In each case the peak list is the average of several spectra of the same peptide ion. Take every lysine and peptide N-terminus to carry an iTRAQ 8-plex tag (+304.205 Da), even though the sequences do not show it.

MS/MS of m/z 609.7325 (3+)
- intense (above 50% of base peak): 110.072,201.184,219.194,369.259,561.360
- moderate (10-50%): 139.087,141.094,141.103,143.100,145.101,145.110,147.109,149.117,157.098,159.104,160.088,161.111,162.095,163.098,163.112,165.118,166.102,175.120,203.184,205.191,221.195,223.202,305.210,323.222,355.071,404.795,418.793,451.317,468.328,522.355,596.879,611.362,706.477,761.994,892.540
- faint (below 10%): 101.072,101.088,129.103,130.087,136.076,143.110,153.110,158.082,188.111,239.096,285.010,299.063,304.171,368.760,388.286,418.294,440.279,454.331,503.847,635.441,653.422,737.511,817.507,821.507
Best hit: KVVADAIAK
How sure: 99%
Chemical formula: C62[13C]21H147N20[15N]3O21
Species: Escherichia coli
Identified fragments: y1 (451.317), y2 (522.355), y3 (635.441), y4 (706.477), y5 (821.507), y6 (892.540), b1 (737.511), b1++ (369.259), b2++ (418.793), b3++ (468.328), b4++ (503.847), b5++ (561.360), b6++ (596.879), b7++ (653.422), tag ion (305.210)

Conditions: organism=Escherichia coli. Fragmentation | HCD.